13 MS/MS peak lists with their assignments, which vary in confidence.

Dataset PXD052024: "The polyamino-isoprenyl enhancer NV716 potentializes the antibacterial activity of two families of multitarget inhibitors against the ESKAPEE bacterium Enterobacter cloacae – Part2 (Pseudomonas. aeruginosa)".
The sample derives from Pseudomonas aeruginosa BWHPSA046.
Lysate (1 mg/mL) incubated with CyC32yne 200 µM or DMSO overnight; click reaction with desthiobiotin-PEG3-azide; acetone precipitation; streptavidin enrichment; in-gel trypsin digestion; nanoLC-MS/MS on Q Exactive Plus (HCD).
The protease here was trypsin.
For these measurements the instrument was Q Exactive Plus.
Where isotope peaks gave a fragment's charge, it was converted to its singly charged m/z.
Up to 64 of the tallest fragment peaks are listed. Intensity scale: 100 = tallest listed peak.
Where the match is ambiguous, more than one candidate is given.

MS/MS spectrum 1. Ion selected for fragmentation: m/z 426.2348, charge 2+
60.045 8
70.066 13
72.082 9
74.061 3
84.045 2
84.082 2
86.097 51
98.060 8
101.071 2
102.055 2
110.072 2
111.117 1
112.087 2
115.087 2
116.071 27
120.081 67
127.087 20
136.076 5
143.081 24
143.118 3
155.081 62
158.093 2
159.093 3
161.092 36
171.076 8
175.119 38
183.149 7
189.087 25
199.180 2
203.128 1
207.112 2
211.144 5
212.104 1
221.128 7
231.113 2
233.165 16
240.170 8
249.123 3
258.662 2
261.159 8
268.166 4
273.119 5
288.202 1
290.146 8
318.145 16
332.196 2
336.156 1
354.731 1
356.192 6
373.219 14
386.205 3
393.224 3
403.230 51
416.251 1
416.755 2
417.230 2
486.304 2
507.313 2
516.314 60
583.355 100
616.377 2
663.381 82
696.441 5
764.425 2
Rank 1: STFLIDR (99%)
Modified residues: none; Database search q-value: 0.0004
Labelled peaks: 175.119 y(1) | 290.146 y(2) | 403.230 y(3) | 516.314 y(4) | 258.662 y(4)^2 | 663.381 y(5) | 332.196 y(5)^2 | 764.425 y(6) | 189.087 b(2) | 336.156 b(3) | 158.093 y(1)-NH3 | 273.119 y(2)-NH3 | 386.205 y(3)-NH3 | 171.076 b(2)-H2O | 318.145 b(3)-H2O | 60.045 a(1) | 161.092 a(2) | 417.230 prec-H2O^2 | 221.128 internal TF-CO | 231.113 internal TF-H2O | 233.165 internal FL-CO | 249.123 internal TF | 261.159 internal FL | 74.061 immonium T | 86.097 immonium L/I | 112.087 immonium R-NH3 | 120.081 immonium F

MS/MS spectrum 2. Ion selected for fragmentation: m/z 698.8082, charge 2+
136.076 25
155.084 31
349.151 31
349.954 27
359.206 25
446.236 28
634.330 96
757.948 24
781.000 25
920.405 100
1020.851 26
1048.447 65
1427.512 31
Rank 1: YGQSQSAGNEAER (55%)
Labelled peaks: 1048.447 y(10) | 349.151 b(3) | 136.076 immonium Y

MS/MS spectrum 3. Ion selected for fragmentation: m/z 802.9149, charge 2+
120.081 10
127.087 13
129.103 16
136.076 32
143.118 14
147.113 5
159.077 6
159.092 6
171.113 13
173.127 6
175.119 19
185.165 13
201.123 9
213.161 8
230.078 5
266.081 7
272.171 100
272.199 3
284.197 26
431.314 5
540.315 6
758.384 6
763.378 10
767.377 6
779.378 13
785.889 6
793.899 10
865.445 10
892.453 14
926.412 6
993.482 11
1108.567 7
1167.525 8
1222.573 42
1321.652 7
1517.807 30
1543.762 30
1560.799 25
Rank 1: GILVNDTLQTYDPR (99%)
Modified residues: none; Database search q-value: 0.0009
Labelled peaks: 175.119 y(1) | 272.171 y(2) | 892.453 y(7) | 1222.573 y(10) | 1321.652 y(11) | 171.113 b(2) | 284.197 b(3) | 143.118 a(2) | 185.165 internal LV-CO | 213.161 internal LV | 230.078 internal ND | 136.076 immonium Y

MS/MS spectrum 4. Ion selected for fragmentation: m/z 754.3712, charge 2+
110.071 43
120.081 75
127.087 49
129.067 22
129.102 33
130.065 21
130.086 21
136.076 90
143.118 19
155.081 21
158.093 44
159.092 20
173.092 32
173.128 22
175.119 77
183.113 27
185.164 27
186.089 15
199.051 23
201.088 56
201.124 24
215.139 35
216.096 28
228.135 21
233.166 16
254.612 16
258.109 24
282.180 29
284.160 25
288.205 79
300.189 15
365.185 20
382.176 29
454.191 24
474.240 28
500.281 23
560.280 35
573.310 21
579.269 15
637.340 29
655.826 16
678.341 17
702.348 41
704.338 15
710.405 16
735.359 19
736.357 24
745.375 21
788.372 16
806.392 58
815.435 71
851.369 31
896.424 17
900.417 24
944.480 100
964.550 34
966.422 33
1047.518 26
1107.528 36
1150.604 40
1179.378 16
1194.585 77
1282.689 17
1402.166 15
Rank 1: EALSYEIEVNGQR (99%)
Modified residues: none; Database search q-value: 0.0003
Labelled peaks: 175.119 y(1) | 474.240 y(4) | 573.310 y(5) | 702.348 y(6) | 815.435 y(7) | 944.480 y(8) | 1107.528 y(9) | 1194.585 y(10) | 201.088 b(2) | 806.392 b(7) | 158.093 y(1)-NH3 | 788.372 b(7)-H2O | 173.092 a(2) | 745.375 prec-H2O^2 | 136.076 immonium Y

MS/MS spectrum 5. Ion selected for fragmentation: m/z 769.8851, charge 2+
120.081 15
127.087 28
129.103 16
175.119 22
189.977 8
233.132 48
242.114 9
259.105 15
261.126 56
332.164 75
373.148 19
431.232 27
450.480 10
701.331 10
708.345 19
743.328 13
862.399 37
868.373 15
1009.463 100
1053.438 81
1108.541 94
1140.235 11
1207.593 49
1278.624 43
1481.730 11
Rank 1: M(ox)IAVVFGTNSEQAR (90%)
Modified residues: oxidation on M1; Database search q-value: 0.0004
Labelled peaks: 175.119 y(1) | 862.399 y(8) | 1009.463 y(9) | 1108.541 y(10) | 1207.593 y(11) | 1278.624 y(12) | 261.126 b(2) | 332.164 b(3) | 431.232 b(4) | 233.132 a(2) | 120.081 immonium F

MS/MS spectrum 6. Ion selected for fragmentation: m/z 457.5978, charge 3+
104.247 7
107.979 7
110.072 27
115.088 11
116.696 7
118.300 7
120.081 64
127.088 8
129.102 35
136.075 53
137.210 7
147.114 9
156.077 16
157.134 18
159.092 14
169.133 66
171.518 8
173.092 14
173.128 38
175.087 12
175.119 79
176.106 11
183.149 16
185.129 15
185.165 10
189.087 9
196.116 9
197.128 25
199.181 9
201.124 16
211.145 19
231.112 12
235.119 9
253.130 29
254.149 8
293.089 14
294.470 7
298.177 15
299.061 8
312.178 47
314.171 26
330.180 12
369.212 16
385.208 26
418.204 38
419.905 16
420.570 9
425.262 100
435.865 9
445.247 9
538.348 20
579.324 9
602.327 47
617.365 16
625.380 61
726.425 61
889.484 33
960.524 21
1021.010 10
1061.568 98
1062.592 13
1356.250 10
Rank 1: LPVTAYTSILHR (99%)
Modified residues: none; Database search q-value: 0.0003
Labelled peaks: 175.119 y(1) | 312.178 y(2) | 425.262 y(3) | 538.348 y(4) | 625.380 y(5) | 726.425 y(6) | 889.484 y(7) | 445.247 y(7)^2 | 960.524 y(8) | 1061.568 y(9) | 419.905 y(11)^3 | 211.145 b(2) | 183.149 a(2) | 169.133 internal PV-CO | 173.092 internal TA | 173.128 internal VT-CO | 189.087 internal TS | 197.128 internal PV | 201.124 internal VT | 298.177 internal PVT | 369.212 internal PVTA | 110.072 immonium H | 136.075 immonium Y

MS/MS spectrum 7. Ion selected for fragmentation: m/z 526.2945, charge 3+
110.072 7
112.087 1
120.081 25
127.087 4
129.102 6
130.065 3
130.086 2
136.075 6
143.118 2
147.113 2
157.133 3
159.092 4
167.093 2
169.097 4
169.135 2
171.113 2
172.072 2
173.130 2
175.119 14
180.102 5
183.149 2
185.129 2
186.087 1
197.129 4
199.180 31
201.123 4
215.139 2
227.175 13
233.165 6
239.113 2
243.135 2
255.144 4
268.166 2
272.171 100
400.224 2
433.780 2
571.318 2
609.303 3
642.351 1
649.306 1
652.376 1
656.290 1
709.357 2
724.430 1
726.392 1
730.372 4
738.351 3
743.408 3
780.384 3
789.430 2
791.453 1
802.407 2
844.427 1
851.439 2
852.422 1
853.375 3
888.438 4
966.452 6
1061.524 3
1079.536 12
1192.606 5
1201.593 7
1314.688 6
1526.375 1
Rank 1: ILLLDEHTAALDPR (90%)
Modified residues: none; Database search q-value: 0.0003
Labelled peaks: 175.119 y(1) | 272.171 y(2) | 571.318 y(5) | 642.351 y(6) | 743.408 y(7) | 227.175 b(2) | 255.144 y(2)-NH3 | 199.180 a(2) | 157.133 internal AL-CO | 185.129 internal AL | 239.113 internal HT | 110.072 immonium H | 112.087 immonium R-NH3

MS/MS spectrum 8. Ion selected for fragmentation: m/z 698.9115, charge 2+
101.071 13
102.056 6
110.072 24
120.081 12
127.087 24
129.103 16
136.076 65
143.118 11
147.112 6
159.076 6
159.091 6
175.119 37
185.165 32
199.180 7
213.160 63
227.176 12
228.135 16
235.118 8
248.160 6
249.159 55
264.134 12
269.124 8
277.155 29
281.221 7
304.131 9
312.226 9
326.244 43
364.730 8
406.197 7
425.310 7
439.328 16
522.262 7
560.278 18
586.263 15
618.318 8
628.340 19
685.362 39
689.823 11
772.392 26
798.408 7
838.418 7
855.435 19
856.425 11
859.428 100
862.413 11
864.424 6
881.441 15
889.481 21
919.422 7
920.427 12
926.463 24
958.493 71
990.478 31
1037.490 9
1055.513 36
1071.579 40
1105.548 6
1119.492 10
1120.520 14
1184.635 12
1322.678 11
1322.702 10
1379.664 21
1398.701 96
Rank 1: VLIIVSSGPSTPAR (99%)
Modified residues: none; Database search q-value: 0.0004
Labelled peaks: 175.119 y(1) | 628.340 y(6) | 685.362 y(7) | 772.392 y(8) | 859.428 y(9) | 958.493 y(10) | 1071.579 y(11) | 213.160 b(2) | 326.244 b(3) | 439.328 b(4) | 185.165 a(2)

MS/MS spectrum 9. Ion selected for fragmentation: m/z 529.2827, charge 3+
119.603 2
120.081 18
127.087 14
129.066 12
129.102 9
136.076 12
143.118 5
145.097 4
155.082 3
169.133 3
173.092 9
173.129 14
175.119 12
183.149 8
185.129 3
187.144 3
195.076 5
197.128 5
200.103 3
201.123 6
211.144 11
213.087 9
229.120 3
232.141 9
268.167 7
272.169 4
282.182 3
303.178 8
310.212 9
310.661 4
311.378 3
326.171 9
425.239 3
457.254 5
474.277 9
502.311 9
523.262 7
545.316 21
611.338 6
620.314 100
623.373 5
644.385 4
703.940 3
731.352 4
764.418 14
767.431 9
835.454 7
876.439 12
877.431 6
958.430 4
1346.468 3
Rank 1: ATIDPLVGAQPYQGR (99%)
Modified residues: none; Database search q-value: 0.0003
Labelled peaks: 175.119 y(1) | 232.141 y(2) | 523.262 y(4) | 620.314 y(5) | 310.661 y(5)^2 | 876.439 y(8) | 173.092 b(2) | 611.338 b(6) | 767.431 b(8) | 731.352 y(6)-NH3 | 155.082 b(2)-H2O | 268.167 b(3)-H2O | 145.097 a(2) | 129.066 internal GA | 183.149 internal PL-CO | 200.103 internal AQ | 201.123 internal ID-CO | 211.144 internal PL | 213.087 internal DP | 229.120 internal ID | 310.212 internal PLV | 326.171 internal IDP | 425.239 internal DPLV | 136.076 immonium Y

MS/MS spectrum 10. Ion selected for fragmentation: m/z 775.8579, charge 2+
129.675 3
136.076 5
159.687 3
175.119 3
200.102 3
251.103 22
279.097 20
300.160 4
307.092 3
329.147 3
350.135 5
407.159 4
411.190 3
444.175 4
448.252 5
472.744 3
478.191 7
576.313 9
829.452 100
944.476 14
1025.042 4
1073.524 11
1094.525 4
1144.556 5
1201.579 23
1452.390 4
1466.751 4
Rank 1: DYAGAEDPGVQSVSR (99%)
Modified residues: none; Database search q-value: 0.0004
Labelled peaks: 175.119 y(1) | 448.252 y(4) | 576.313 y(5) | 829.452 y(8) | 944.476 y(9) | 472.744 y(9)^2 | 1073.524 y(10) | 1144.556 y(11) | 1201.579 y(12) | 279.097 b(2) | 350.135 b(3) | 407.159 b(4) | 478.191 b(5) | 251.103 a(2) | 200.102 internal AGA | 329.147 internal AGAE | 136.076 immonium Y

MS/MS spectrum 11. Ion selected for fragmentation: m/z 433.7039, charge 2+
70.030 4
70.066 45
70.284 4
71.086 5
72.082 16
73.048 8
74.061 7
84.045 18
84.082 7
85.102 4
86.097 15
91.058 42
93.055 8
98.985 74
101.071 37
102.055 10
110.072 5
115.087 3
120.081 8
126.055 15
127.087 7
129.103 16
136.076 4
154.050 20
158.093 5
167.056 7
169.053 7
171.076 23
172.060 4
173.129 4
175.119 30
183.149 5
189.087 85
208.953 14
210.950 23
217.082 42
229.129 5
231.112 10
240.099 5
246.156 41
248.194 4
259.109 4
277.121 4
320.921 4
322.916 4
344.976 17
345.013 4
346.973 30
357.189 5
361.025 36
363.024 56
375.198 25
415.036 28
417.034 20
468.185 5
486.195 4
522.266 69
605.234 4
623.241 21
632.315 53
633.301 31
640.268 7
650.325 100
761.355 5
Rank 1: SEQFEAR (99%)
Modified residues: none; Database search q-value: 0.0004
Labelled peaks: 175.119 y(1) | 246.156 y(2) | 375.198 y(3) | 522.266 y(4) | 650.325 y(5) | 217.082 b(2) | 158.093 y(1)-NH3 | 229.129 y(2)-NH3 | 357.189 y(3)-H2O | 632.315 y(5)-H2O | 633.301 y(5)-NH3 | 761.355 y(6)-H2O | 189.087 a(2) | 84.045 immonium E-H2O | 101.071 immonium Q | 102.055 immonium E | 120.081 immonium F

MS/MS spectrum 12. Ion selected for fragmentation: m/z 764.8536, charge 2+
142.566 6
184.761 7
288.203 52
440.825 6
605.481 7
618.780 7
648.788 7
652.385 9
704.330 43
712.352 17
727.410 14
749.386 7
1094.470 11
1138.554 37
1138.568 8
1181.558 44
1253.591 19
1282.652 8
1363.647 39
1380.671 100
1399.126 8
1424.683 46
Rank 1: M(ox)ISSFYAM(ox)FMLR (35%); else M(ox)ISSFYAMFM(ox)LR (20%)
The fragments leave the site open.
Labelled peaks for the leading candidate: 288.203 y(2) | 1181.558 y(9) | 1363.647 y(11)-H2O

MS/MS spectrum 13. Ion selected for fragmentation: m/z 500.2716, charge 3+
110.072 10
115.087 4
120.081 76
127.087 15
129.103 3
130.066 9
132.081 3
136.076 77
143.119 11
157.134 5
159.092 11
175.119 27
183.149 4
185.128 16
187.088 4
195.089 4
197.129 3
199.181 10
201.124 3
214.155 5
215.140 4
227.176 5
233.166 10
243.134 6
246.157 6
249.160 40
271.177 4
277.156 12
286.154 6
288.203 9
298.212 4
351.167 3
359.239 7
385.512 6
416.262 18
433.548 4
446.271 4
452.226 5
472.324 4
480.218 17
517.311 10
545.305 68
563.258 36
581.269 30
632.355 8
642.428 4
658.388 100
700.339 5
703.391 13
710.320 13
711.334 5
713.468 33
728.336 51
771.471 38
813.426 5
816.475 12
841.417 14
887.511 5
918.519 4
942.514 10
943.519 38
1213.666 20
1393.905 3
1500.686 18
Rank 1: HGEGVTFIIEQLR (99%)
Modified residues: none; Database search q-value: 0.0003
Labelled peaks: 175.119 y(1) | 288.203 y(2) | 416.262 y(3) | 545.305 y(4) | 658.388 y(5) | 771.471 y(6) | 195.089 b(2) | 480.218 b(5) | 581.269 b(6) | 728.336 b(7) | 841.417 b(8) | 271.177 y(2)-NH3 | 563.258 b(6)-H2O | 710.320 b(7)-H2O | 452.226 a(5) | 700.339 a(7) | 813.426 a(8) | 199.181 internal II-CO | 201.124 internal VT | 215.140 internal IE-CO | 227.176 internal II | 243.134 internal IE | 110.072 immonium H | 120.081 immonium F